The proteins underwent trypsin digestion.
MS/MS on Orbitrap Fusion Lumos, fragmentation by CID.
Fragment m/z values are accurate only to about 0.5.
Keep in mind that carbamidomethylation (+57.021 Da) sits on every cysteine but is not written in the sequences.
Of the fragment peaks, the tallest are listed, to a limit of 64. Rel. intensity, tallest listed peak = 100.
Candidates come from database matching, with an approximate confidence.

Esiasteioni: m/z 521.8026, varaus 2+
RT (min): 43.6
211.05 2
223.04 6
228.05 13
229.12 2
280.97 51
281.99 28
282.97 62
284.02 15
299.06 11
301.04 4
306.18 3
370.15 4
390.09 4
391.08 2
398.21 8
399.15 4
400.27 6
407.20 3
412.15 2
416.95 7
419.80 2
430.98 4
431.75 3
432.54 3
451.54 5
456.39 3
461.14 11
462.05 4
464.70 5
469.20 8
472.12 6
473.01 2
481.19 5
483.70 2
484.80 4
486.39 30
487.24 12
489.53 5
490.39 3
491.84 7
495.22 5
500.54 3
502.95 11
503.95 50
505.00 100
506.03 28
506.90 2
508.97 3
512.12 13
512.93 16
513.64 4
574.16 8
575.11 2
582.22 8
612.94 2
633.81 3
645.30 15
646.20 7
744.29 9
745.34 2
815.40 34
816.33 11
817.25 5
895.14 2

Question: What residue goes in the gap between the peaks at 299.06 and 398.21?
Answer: The gap amounts to 99.15; the matching residue is valine (V) at residue mass 99.07.

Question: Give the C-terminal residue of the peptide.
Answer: R, arginine.

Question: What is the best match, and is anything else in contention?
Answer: VQAVAIANTR
Confidence: 99%
Next best: -

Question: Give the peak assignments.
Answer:
211.05 → b2-NH3
228.05 → b2
280.97 → b3-H2O
299.06 → b3
370.15 → a4
390.09 → y3
398.21 → b4
461.14 → y4
462.05 → y4 isotope
469.20 → b5
512.93 → precursor-H2O^2
574.16 → y5
575.11 → y5 isotope
582.22 → b6
645.30 → y6
646.20 → y6 isotope
744.29 → y7
745.34 → y7 isotope
815.40 → y8
816.33 → y8 isotope

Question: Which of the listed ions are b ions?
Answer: b2, b3, b4, b5 and b6.

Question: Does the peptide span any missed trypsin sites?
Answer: No.